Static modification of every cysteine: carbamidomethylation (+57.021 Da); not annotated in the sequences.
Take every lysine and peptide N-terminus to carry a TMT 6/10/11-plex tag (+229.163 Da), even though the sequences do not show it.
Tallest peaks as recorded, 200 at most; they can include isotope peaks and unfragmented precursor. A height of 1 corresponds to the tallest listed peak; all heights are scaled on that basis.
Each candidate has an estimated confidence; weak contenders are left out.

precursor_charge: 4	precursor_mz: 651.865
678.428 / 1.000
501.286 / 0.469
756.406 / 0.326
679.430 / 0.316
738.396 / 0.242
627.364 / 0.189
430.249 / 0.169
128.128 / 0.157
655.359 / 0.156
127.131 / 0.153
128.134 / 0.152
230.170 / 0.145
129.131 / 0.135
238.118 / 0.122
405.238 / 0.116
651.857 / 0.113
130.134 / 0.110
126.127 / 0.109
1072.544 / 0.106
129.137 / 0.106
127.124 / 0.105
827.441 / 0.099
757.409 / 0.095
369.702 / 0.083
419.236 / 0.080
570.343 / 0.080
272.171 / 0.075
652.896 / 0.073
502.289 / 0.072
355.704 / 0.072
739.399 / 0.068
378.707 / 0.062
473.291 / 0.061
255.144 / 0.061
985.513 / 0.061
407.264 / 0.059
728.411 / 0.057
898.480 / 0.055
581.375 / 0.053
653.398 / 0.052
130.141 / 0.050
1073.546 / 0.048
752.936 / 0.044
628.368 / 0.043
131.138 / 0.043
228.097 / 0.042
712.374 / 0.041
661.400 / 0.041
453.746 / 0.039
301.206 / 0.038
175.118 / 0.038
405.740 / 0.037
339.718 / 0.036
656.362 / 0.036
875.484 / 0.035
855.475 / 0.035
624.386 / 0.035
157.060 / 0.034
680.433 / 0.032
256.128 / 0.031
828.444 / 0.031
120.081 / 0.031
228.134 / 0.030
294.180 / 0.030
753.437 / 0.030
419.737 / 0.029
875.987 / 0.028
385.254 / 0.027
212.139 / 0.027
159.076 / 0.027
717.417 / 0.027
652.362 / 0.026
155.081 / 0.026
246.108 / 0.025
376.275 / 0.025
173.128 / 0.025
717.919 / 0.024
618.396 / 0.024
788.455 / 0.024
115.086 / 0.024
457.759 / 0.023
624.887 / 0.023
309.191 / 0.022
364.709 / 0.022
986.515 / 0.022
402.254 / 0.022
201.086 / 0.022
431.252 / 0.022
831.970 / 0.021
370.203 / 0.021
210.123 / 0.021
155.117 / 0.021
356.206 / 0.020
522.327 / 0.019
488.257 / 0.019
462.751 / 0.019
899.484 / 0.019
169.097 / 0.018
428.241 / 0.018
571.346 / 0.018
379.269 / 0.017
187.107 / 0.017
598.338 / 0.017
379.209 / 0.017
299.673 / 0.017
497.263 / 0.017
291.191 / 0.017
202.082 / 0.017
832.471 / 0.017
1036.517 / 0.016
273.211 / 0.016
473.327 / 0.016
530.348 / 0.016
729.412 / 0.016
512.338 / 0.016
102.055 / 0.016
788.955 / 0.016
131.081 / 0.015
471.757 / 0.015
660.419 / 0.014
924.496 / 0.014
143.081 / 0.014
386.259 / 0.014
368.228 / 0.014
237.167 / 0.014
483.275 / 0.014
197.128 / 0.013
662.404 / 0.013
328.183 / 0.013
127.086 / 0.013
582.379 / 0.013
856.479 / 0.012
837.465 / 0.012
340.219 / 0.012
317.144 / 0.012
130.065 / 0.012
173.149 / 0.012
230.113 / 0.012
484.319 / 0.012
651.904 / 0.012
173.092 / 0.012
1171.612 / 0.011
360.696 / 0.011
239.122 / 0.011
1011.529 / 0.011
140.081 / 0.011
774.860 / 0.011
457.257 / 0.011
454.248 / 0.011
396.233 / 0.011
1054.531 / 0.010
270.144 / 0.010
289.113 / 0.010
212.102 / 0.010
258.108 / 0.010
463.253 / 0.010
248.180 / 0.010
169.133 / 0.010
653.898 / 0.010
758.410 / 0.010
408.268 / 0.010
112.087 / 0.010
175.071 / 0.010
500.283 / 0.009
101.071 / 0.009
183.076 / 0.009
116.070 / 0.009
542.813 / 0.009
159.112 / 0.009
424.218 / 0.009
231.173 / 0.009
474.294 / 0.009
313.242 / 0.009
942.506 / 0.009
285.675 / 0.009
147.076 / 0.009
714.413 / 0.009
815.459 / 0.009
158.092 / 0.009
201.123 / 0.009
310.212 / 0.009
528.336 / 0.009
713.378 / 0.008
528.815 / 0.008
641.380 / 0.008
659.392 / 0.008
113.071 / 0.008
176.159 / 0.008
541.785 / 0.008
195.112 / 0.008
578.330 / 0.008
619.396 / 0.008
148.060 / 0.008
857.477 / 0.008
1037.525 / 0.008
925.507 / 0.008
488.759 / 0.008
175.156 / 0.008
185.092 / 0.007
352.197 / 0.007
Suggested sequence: AEAPGTVSSAAEGPKDPPVLPR 99%
Modified residues: only the fixed ones; Formula: C109[13C]8H192N28[15N]2O36; Matched intensity: 75%; Source protein: NudC domain-containing protein 3 (Nudcd3, Q8R1N4); Protein positions: 151-172; Measured neutral mass: 2603.431 Da; Residues whose order the peaks leave open: E12-G13, P14-D16
Labelled peaks: 102.06 [Imm-E], 112.09 [Imm-R-NH3], 115.09 [int. AA-CO], 126.13 [reporter ion], 127.09 [int. PG-CO], 127.12 [reporter ion], 127.13 [reporter ion], 128.13 [reporter ion], 128.13 [reporter ion], 129.13 [reporter ion], 129.14 [reporter ion], 130.13 [reporter ion], 130.14 [reporter ion], 131.08 [int. GT-CO], 131.14 [reporter ion], 143.08 [int. AA], 147.08 [int. SS-CO], 155.08 [int. PG], 157.06 [int. SS-H2O], 158.09 [y1-NH3], 159.08 [int. GT], 159.11 [int. VS-CO], 169.10 [int. AP], 169.13 [int. PV-CO], 173.09 [int. EA-CO], 173.13 [int. TV-CO], 175.07 [int. SS], 175.12 [y1], 183.08 [int. EA-H2O], 187.11 [int. VS], 195.11 [int. PP], 197.13 [int. PV], 201.09 [int. EA], 201.12 [int. TV], 212.10 [int. SAA-H2O], 228.10 [int. SSA-H2O], 230.11 [int. SAA], 230.17 [whole tag], 231.17 [whole tag iso1], 238.12 [int. PGT-H2O], 239.12 [int. PGT-H2O iso1], 246.11 [int. SSA], 255.14 [y2-NH3], 256.13 [int. PGT], 258.11 [int. AEG], 272.17 [y2], 273.21 [a1], 291.19 [y5++], 294.18 [int. PPV], 301.21 [b1], 310.21 [int. PVL], 317.14 [int. SSAA], 339.72 [y6++], 340.22 [y6++ iso1], 368.23 [y3-NH3], 385.25 [y3], 386.26 [y3 iso1], 402.25 [a2], 407.26 [int. PPVL], 408.27 [int. PPVL iso1], 430.25 [b2], 431.25 [b2 iso1], 473.29 [a3], 474.29 [a3 iso1], 483.28 [b3-H2O], 484.32 [y4], 501.29 [b3], 502.29 [b3 iso1], 512.34 [int. GPK], 570.34 [a4], 571.35 [a4 iso1], 581.38 [y5], 582.38 [y5 iso1], 598.34 [b4], 624.39 [y9++], 624.89 [y9++ iso1], 627.36 [a5], 628.37 [a5 iso1], 641.38 [int. EGPK], 655.36 [b5], 656.36 [b5 iso1], 661.40 [y6-NH3], 662.40 [y6-NH3 iso1], 678.43 [y6], 679.43 [y6 iso1], 680.43 [y6 iso2], 717.42 [y11++], 717.92 [y11++ iso1], 728.41 [a6], 729.41 [a6 iso1], 738.40 [b6-H2O], 739.40 [b6-H2O iso1], 752.94 [y12++], 753.44 [y12++ iso1], 756.41 [b6], 757.41 [b6 iso1], 758.41 [b6 iso2], 788.46 [y13++], 788.96 [y13++ iso1], 831.97 [y14++], 832.47 [y14++ iso1], 837.47 [b7-H2O], 855.48 [b7], 856.48 [b7 iso1], 857.48 [b7 iso2], 875.48 [y15++], 875.99 [y15++ iso1], 924.50 [b8-H2O], 925.51 [b8-H2O iso1], 942.51 [b8], 1011.53 [b9-H2O], 1171.61 [b11]

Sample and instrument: Source species: Mus musculus. The sample: material: primary lung fibroblasts; tmt channels: control, hypoosmotic, hyperosmotic, low temperature, high temperature (duplicates) mixed in one run. Enzyme: trypsin. Precursors were fragmented using HCD; instrument: Q Exactive.